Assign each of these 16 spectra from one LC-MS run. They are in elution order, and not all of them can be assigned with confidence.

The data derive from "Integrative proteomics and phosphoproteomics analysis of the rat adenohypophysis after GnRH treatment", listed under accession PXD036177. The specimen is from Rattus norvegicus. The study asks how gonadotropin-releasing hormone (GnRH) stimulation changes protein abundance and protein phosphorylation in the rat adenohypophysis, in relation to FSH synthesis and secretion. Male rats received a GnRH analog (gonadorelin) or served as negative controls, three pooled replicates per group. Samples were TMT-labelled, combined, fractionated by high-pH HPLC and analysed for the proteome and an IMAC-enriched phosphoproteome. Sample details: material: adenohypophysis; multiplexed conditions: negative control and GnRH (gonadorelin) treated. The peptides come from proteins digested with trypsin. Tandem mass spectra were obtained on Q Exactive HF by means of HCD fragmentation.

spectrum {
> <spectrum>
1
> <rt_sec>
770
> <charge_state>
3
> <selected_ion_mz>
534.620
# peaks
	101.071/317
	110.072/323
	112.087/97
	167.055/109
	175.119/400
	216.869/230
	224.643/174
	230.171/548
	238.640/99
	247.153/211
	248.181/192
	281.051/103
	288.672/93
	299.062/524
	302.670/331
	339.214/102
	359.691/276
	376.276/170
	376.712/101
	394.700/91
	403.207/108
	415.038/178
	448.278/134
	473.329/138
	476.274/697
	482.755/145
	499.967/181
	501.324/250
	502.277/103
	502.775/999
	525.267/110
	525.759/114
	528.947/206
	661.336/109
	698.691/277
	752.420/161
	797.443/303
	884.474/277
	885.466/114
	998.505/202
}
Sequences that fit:
  [TMT6plex]-TWSNSRGEGK[TMT6plex] and a sodium ion in place of a proton (+21.982 Da), position not fixed by the fragments (toss-up, 40%)
  another sequence or form (toss-up, 60%)
Precursor neutral mass: 1600.838 Da
Fragment matches:
- imm. R-NH3, 112.087
- whole tag, 230.171
- y1, 376.276
- precursor-NH3+++, 528.947
- y5, 797.443
- y6, 884.474
- y7, 998.505

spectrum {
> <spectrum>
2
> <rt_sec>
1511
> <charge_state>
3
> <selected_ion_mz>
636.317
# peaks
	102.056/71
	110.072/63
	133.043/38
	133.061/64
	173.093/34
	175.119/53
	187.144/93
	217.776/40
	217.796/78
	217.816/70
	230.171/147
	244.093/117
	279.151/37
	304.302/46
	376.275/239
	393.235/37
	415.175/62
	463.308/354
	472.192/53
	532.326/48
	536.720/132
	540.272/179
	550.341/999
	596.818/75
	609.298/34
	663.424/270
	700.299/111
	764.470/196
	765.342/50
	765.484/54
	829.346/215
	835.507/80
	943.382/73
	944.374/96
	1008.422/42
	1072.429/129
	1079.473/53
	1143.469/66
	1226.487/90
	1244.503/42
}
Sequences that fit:
  [TMT6plex]-YM[Oxidation]C[Carbamidomethyl]ENQ[Deamidated]ATISSK[TMT6plex] (likely, 70%)
  [TMT6plex]-YM[Oxidation]C[Carbamidomethyl]EN[Deamidated]QATISSK[TMT6plex] (long shot, 25%)
Precursor neutral mass: 1905.929 Da
Fragment matches under the best match:
- imm. E, 102.056
- imm. C(cam), 133.043
- int(AT), 173.093
- whole tag, 230.171
- int(EN), 244.093
- y1, 376.275
- b1, 393.235
- y2, 463.308
- y3-H2O, 532.326
- b2, 540.272
- y3, 550.341
- y4, 663.424
- b3, 700.299
- y5, 764.470
- b4-CH4SO, 765.342
- b4, 829.346
- y6, 835.507
- b5, 943.382
- b6, 1072.429
- b7-CH4SO, 1079.473
- b7, 1143.469
- b8-H2O, 1226.487
- b8, 1244.503

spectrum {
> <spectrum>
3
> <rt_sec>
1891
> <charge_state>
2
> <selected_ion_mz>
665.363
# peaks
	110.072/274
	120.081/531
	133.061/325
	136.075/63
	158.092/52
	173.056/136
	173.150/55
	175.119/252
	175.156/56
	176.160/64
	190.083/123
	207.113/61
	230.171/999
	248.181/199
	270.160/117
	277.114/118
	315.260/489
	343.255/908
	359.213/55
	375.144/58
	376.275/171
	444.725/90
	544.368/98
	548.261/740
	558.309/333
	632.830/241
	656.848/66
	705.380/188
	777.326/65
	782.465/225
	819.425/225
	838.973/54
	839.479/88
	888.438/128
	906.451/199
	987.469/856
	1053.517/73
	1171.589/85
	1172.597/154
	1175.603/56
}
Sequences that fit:
  [TMT6plex]-IPLNN[Deamidated]GVGC[Carbamidomethyl]R (near certain, 99%)
Modifications: a TMT 6/10/11-plex tag on the N-terminus, deamidation on N5 and carbamidomethylation on C9; Share of listed intensity explained: 54%; Precursor neutral mass: 1328.711 Da
Fragment matches:
- y1-NH3, 158.092
- int(N[Deamidated]G), 173.056
- y1, 175.119
- whole tag, 230.171
- a1, 315.260
- b1, 343.255
- y3-NH3, 375.144
- y5, 548.261
- precursor-NH3++, 656.848
- y7, 777.326
- b5, 782.465
- b6, 839.479
- y9, 987.469

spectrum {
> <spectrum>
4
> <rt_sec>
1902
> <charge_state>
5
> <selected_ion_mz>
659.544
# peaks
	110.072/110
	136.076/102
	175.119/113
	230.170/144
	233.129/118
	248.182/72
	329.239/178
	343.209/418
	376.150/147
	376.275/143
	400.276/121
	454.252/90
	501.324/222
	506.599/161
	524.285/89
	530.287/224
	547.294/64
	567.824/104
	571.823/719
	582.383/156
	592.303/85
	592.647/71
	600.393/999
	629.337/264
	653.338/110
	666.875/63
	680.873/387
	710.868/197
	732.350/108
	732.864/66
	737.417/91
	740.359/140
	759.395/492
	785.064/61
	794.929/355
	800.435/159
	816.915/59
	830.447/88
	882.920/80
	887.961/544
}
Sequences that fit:
  [TMT6plex]-VMVHRPQGPELDADPYDPTEK[TMT6plex]DPAR selected as M+2 (near certain, 99%)
Modifications: a TMT 6/10/11-plex tag on the N-terminus and a TMT 6/10/11-plex tag on K21; Share of listed intensity explained: 65%; Precursor neutral mass: 3292.684 Da (M+2 peak)
Fragment matches:
- imm. H, 110.072
- imm. Y, 136.076
- y1, 175.119
- whole tag, 230.170
- b1, 329.239
- y3, 343.209
- int(DPY), 376.150
- b10+++, 454.252
- y11+++, 506.599
- b12+++, 530.287
- b8++, 567.824
- y8++, 571.823
- y9++, 629.337
- b10++, 680.873
- y10++, 710.868
- b11++, 737.417
- y11++, 759.395
- b12++, 794.929
- int(PTEK[TMT6plex]D), 800.435
- y12++, 816.915
- b13++, 830.447
- b14++, 887.961

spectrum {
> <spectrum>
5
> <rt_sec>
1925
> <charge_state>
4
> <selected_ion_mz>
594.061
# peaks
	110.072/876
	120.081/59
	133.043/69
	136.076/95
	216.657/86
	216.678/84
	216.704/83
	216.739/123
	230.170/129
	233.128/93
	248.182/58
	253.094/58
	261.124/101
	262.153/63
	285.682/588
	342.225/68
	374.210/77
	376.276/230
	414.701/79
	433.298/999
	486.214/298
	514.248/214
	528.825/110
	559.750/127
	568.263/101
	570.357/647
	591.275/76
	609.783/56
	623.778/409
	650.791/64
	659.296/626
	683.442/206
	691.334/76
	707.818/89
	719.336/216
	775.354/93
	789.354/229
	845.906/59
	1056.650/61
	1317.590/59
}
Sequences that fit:
  [TMT6plex]-SNC[Carbamidomethyl]QHDFQAPYLLHGK[TMT6plex] (near certain, 99%)
Modifications: a TMT 6/10/11-plex tag on the N-terminus, carbamidomethylation on C3 and a TMT 6/10/11-plex tag on K16; Share of listed intensity explained: 85%; Precursor neutral mass: 2372.215 Da; Peptide ends: one end was not made by the enzyme
Fragment matches:
- imm. H, 110.072
- imm. F, 120.081
- imm. C(cam), 133.043
- imm. Y, 136.076
- whole tag, 230.170
- int(PY-CO), 233.128
- int(HD), 253.094
- int(PY), 261.124
- y3++, 285.682
- y4++, 342.225
- int(PYL), 374.210
- y1, 376.276
- y2, 433.298
- b6++, 486.214
- y7++, 528.825
- b7++, 559.750
- y3, 570.357
- b3, 591.275
- b8++, 623.778
- b9++, 659.296
- y4, 683.442
- b10++, 707.818
- b4, 719.336
- b11++, 789.354
- b12++, 845.906
- y7, 1056.650
- b9, 1317.590

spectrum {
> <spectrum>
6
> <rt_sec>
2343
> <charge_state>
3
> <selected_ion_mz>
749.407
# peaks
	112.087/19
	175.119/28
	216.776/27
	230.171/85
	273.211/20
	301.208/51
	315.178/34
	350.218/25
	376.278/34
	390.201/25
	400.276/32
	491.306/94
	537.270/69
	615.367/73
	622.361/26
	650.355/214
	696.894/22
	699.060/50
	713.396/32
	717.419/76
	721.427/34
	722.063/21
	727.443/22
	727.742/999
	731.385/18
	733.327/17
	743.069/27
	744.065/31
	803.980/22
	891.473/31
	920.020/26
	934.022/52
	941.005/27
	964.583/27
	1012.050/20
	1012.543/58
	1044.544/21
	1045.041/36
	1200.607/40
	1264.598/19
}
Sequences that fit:
  [TMT6plex]-AVSGAPLRPGTVLGTMEM[Oxidation]GR selected as M+1 (likely, 75%)
  [TMT6plex]-AVSGAPLRPGTVLGTM[Oxidation]EMGR selected as M+1 (long shot, 10%)
  another sequence or form (long shot, 15%)
Precursor neutral mass: 2245.199 Da (M+1 peak)
Fragment matches under the best match:
- imm. R-NH3, 112.087
- y1, 175.119
- whole tag, 230.171
- a1, 273.211
- b1, 301.208
- y3-CH4SO, 315.178
- b2, 400.276
- b8++, 491.306
- b5, 615.367
- precursor-CH4SO+++, 727.742
- y7-CH4SO, 733.327
- precursor-H2O+++, 743.069
- b15++, 803.980
- b17++, 934.022
- b8-NH3, 964.583
- y12-CH4SO, 1200.607
- y12, 1264.598

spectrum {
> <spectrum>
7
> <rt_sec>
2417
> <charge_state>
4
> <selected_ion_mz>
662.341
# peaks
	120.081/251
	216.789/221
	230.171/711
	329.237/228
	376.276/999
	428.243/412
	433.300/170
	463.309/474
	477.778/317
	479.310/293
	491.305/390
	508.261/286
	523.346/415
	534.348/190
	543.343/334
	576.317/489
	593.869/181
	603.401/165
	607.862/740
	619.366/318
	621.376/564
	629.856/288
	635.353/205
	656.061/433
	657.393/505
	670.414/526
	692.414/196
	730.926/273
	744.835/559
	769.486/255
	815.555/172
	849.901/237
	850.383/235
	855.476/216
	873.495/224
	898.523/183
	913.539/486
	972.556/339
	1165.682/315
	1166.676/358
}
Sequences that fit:
  [TMT6plex]-TTEWTEC[Carbamidomethyl]HVDPLLSQQDK[TMT6plex] selected as M+1 (likely, 80%)
  another sequence or form (long shot, 20%)
Precursor neutral mass: 2645.335 Da (M+1 peak)
Fragment matches:
- whole tag, 230.171
- y1, 376.276
- y2, 491.305
- y3, 619.366
- b10++, 744.835
- b12++, 849.901

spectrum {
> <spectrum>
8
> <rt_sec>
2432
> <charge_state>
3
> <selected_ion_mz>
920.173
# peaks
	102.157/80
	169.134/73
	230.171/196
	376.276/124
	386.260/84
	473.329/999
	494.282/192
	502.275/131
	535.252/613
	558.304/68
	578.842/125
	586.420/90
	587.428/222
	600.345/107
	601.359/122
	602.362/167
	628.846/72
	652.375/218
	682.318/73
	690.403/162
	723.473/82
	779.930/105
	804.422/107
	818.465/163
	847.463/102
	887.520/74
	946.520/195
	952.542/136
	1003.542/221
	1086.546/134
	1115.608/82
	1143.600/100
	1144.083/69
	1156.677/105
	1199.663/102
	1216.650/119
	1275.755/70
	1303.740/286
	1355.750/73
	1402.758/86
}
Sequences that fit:
  [TMT6plex]-YTPVQQGPVGVSVTYGGDHIPK[TMT6plex] selected as M+1 (near certain, 99%)
Modifications: a TMT 6/10/11-plex tag on the N-terminus and a TMT 6/10/11-plex tag on K22; Share of listed intensity explained: 56%; Precursor neutral mass: 2757.497 Da (M+1 peak)
Fragment matches:
- whole tag, 230.171
- y1, 376.276
- y2, 473.329
- b2, 494.282
- y8++, 558.304
- y3, 586.420
- y3 M+1, 587.428
- b4, 690.403
- y4, 723.473
- y13++, 779.930
- b5, 818.465
- b6, 946.520
- y7, 952.542
- b7, 1003.542
- b19++, 1086.546
- y8, 1115.608
- b9, 1199.663
- y9, 1216.650
- b11, 1355.750
- y11, 1402.758

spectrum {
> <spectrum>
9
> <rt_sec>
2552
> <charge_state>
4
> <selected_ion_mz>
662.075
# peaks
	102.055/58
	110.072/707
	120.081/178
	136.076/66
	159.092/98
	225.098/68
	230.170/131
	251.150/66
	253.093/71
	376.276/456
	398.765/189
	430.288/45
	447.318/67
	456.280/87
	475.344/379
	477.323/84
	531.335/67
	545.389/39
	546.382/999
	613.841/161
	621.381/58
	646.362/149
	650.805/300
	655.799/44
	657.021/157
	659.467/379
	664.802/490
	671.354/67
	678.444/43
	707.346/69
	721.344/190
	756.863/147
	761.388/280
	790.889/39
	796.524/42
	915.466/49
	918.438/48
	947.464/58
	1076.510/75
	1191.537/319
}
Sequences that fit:
  [TMT6plex]-FPAEDEFPDLSSHN[Deamidated]NHMAK[TMT6plex] (long shot, 25%)
  [TMT6plex]-FPAEDEFPDLSSHNN[Deamidated]HMAK[TMT6plex] (long shot, 20%)
  another sequence or form (toss-up, 55%)
Precursor neutral mass: 2644.271 Da
Fragment matches under the best match:
- imm. E, 102.055
- imm. H, 110.072
- imm. F, 120.081
- whole tag, 230.170
- y1, 376.276
- y2-NH3, 430.288
- y2, 447.318
- b2-H2O, 456.280
- y12++, 790.889
- b6, 918.438

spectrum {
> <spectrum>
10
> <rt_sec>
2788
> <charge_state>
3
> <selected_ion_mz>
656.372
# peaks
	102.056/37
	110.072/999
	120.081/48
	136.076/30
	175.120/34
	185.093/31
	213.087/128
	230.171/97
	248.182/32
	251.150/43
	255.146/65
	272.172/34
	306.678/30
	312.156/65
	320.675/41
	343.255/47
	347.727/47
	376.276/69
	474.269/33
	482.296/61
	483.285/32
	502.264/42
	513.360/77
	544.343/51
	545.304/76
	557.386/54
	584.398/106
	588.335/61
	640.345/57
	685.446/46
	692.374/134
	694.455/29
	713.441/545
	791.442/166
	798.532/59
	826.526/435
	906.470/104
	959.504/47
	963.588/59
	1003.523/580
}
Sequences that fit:
  [TMT6plex]-IGLAELHPDVFATTPR selected as M+1 (near certain, 99%)
Modifications: a TMT 6/10/11-plex tag on the N-terminus; Share of listed intensity explained: 89%; Precursor neutral mass: 1966.094 Da (M+1 peak)
Fragment matches:
- imm. E, 102.056
- imm. H, 110.072
- imm. F, 120.081
- y1, 175.120
- int(PD-CO), 185.093
- int(PD), 213.087
- whole tag, 230.171
- int(LH), 251.150
- y2-NH3, 255.146
- y2, 272.172
- int(PDV), 312.156
- b1, 343.255
- y4, 474.269
- b7++, 482.296
- y9++, 502.264
- b3, 513.360
- y5, 545.304
- b4, 584.398
- b9++, 588.335
- a5, 685.446
- y6, 692.374
- b5, 713.441
- y7, 791.442
- a6, 798.532
- b6, 826.526
- y8, 906.470
- b7, 963.588
- y9, 1003.523

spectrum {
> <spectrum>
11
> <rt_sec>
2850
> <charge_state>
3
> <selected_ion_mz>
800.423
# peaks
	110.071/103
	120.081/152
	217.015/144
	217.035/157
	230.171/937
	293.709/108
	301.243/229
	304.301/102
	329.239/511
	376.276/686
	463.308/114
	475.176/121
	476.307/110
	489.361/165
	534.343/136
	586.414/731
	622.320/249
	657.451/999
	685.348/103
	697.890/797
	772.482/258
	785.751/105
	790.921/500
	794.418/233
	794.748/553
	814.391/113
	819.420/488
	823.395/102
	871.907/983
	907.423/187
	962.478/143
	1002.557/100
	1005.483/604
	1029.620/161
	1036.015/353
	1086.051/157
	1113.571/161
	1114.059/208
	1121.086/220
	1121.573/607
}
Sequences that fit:
  [TMT6plex]-VFNNDADLSGITEDAPLK[TMT6plex] with a sodium ion in place of a proton (+21.982 Da); the site is not settled (very likely, 90%)
Precursor neutral mass: 2398.247 Da
Fragment matches:
- imm. F, 120.081
- whole tag, 230.171
- y3++, 293.709
- a1, 301.243
- b1, 329.239
- y1, 376.276
- b2, 476.307
- y2, 489.361
- y3, 586.414
- y4, 657.451
- y11++, 697.890
- y5, 772.482
- y13++, 790.921
- precursor-H2O+++, 794.418
- precursor-NH3+++, 794.748
- b5, 819.420
- y16++, 962.478
- b7, 1005.483
- y17++, 1036.015

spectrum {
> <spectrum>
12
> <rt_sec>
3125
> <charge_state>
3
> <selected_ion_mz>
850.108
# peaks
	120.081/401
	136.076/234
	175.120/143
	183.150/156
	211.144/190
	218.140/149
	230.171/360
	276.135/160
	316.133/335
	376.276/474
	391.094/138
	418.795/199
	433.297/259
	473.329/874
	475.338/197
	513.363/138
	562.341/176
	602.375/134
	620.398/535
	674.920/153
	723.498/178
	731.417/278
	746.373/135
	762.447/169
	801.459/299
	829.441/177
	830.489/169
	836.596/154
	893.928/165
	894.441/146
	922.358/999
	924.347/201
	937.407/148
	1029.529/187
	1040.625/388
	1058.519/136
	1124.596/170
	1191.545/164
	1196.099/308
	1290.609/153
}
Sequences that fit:
  [TMT6plex]-GAGAYIC[Carbamidomethyl]GEETALIESIEGK[TMT6plex] with a sodium ion in place of a proton (+21.982 Da); the site is not settled (toss-up, 40%)
  another sequence or form (toss-up, 60%)
Precursor neutral mass: 2547.302 Da
Fragment matches:
- imm. Y, 136.076
- whole tag, 230.171
- y1, 376.276
- y2, 433.297
- y3, 562.341
- y17-H2O++, 1058.519

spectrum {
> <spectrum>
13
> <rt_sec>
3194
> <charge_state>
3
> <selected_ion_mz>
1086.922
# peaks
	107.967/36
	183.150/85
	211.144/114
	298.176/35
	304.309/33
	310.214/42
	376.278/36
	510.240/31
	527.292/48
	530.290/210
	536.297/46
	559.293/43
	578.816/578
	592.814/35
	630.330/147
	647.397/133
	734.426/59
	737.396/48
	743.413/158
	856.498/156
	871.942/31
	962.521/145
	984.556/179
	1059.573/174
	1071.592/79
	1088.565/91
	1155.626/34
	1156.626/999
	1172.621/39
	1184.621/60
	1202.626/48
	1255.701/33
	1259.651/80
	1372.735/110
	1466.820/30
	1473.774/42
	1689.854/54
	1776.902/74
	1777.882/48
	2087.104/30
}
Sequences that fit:
  [TMT6plex]-EAEALLQSMGLTTDSP[Oxidation]IVPPPMSPSSK[TMT6plex] selected as M+1 (very likely, 90%)
Modifications: a TMT 6/10/11-plex tag on the N-terminus, oxidation on P16 and a TMT 6/10/11-plex tag on K27; Share of listed intensity explained: 82%; Precursor neutral mass: 3257.744 Da (M+1 peak)
Fragment matches:
- int(IVP), 310.214
- y1, 376.278
- int(PPPMS), 510.240
- y8++, 530.290
- b3, 559.293
- y9++, 578.816
- b4, 630.330
- y4, 647.397
- y5, 734.426
- b5, 743.413
- b6, 856.498
- y7, 962.521
- b7, 984.556
- y8, 1059.573
- b8, 1071.592
- y9, 1156.626
- b9-H2O, 1184.621
- b9, 1202.626
- y10, 1255.701
- b10, 1259.651
- b11, 1372.735
- b12, 1473.774
- b14, 1689.854
- b15, 1776.902

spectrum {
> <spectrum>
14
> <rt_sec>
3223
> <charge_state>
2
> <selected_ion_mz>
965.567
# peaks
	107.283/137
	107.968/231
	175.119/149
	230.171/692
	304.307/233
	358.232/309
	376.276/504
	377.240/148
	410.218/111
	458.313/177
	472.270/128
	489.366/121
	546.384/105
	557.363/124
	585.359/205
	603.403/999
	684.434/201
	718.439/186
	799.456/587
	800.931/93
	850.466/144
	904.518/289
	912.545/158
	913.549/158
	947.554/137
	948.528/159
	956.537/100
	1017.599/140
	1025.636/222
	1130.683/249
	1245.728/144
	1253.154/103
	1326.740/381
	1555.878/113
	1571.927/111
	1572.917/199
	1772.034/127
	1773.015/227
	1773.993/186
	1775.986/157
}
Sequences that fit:
  [TMT6plex]-QGGLVDLLWDGGLK[TMT6plex] selected as M+1 (near certain, 99%)
Modifications: a TMT 6/10/11-plex tag on the N-terminus and a TMT 6/10/11-plex tag on K14; Share of listed intensity explained: 69%; Precursor neutral mass: 1929.119 Da (M+1 peak)
Fragment matches:
- whole tag, 230.171
- b1, 358.232
- y1, 376.276
- b3, 472.270
- y2, 489.366
- y3, 546.384
- a4, 557.363
- b4, 585.359
- y4, 603.403
- b5, 684.434
- y5, 718.439
- b6, 799.456
- y6, 904.518
- b7, 912.545
- b7 M+1, 913.549
- y7, 1017.599
- b8, 1025.636
- y8, 1130.683
- y9, 1245.728
- b10, 1326.740
- y13, 1571.927
- y13 M+1, 1572.917

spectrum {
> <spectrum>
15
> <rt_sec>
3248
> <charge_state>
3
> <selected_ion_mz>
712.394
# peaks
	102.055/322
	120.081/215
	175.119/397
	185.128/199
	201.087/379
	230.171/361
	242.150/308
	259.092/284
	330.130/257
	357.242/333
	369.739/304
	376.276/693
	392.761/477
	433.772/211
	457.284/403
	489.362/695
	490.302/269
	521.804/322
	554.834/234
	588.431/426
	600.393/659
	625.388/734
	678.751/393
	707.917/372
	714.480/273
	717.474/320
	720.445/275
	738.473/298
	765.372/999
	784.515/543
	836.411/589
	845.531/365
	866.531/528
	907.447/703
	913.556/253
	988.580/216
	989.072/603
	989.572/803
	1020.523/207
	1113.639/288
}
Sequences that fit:
  [TMT6plex]-SAVLLAEEAIAAPMFTNR selected as M+2 (very likely, 90%)
Modifications: a TMT 6/10/11-plex tag on the N-terminus; Share of listed intensity explained: 35%; Precursor neutral mass: 2134.160 Da (M+2 peak)
Fragment matches:
- imm. E, 102.055
- imm. F, 120.081
- y1, 175.119
- whole tag, 230.171
- int(AEE), 330.130
- b4, 600.393
- y6, 765.372
- b6, 784.515
- y7, 836.411
- y8, 907.447
- b7, 913.556
- y9, 1020.523
- b9, 1113.639

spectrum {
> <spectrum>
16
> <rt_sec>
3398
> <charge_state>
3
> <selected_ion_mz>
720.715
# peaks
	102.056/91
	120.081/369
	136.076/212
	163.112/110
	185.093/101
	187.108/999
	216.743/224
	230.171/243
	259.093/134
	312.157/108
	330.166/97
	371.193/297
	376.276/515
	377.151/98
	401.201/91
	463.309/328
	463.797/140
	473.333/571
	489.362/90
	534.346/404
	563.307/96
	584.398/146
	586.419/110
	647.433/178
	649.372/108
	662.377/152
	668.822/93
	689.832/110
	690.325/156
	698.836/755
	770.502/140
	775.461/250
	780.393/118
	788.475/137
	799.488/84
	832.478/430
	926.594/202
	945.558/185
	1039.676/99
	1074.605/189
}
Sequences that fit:
  [TMT6plex]-FADVLGLEEETLGSVPSPA (very likely, 90%)
Modifications: a TMT 6/10/11-plex tag on the N-terminus; Share of listed intensity explained: 38%; Precursor neutral mass: 2159.123 Da; Peptide ends: one end was not made by the enzyme
Fragment matches:
- imm. E, 102.056
- imm. F, 120.081
- y2, 187.108
- whole tag, 230.171
- y4, 371.193
- int(ETLG), 401.201
- b3, 563.307
- b4, 662.377
- b5, 775.461
- b6, 832.478
- b7, 945.558
- b8, 1074.605